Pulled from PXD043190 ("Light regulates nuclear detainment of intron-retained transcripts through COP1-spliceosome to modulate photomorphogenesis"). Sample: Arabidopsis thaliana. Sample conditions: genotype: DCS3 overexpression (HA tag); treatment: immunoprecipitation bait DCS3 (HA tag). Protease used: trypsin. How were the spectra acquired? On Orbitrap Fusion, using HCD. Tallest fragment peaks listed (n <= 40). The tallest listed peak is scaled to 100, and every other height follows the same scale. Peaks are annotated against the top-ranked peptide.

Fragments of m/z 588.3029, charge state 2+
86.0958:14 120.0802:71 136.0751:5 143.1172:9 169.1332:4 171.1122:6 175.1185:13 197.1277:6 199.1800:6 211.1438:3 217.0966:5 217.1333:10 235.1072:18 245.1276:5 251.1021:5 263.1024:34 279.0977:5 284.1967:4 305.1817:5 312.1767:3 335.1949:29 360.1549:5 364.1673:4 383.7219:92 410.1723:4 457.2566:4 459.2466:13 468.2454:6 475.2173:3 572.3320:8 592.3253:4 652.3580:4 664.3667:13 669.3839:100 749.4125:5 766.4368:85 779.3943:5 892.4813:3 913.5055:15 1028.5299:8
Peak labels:
mz,ion
86.0958,L/I immonium
120.0802,F immonium
175.1185,y1
211.1438,int(PI)
217.1333,int(FP-CO)
235.1072,a2
245.1276,int(FP)
263.1024,b2
312.1767,y2
335.1949,y5++
360.1549,int(DFP)
383.7219,y6++
410.1723,b3
457.2566,y7++
459.2466,y3
572.3320,y4
592.3253,int(PPIFH)
652.3580,y5-NH3
669.3839,y5
749.4125,y6-NH3
766.4368,y6
913.5055,y7
1028.5299,y8
Peptide candidates:
1. FDFPPIFHR 99%
Modifications: none
Order not shown by the fragments: none